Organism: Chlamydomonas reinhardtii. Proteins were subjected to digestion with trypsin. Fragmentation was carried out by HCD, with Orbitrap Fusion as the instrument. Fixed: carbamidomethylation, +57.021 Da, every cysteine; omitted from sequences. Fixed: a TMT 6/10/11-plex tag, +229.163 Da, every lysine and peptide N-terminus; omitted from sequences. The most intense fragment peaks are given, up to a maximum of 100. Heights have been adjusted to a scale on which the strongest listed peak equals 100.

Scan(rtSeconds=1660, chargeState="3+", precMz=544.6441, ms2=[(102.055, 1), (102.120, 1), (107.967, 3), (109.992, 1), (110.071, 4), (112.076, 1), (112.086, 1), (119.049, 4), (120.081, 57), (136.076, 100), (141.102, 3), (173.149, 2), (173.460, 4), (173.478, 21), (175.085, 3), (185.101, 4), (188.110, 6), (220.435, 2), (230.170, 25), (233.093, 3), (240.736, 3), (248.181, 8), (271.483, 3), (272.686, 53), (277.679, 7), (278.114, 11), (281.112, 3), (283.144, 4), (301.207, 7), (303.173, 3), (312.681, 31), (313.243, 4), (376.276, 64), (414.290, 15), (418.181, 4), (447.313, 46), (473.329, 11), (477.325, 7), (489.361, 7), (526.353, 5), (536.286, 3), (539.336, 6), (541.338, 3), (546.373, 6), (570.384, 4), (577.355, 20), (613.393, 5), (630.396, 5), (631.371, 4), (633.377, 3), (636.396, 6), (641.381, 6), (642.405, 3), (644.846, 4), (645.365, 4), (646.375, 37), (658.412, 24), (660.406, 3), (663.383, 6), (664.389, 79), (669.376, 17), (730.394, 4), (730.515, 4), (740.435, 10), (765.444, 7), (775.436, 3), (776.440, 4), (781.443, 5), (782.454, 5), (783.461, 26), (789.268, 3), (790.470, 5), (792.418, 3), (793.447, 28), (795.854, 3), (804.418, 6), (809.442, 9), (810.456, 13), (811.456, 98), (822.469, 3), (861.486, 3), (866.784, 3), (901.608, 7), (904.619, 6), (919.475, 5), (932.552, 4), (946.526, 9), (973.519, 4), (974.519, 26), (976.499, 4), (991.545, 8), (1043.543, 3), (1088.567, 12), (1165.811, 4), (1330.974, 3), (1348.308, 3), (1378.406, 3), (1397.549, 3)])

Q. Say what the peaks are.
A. 376.276 [y1 +K], 447.313 [y2 +A], 272.686 [y3 2+ +P], 658.412 [y4 +N], 301.207 [b1 +A], 414.290 [b2 +I], 577.355 [b3 +Y], 664.389 [b4 +S], 811.456 [b5 +F], 974.519 [b6 +Y], 1088.567 [b7 +N], 526.353 [y3-H2O], 641.381 [y4-NH3], 646.375 [b4-H2O], 793.447 [b5-H2O], 636.396 [a4], 783.461 [a5], 946.526 [a6], 278.114 [YN internal], 120.081 [imm F], 136.076 [imm Y], 230.170 [intact tag]

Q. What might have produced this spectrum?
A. AIYSFYNPAK [near certain]

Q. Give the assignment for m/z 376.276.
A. m/z 376.276 is y1: the last residue (K), charge 1+.

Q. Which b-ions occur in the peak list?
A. b1, b2, b3, b4, b5, b6 and b7.

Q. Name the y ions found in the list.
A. y1, y2, y3 and y4.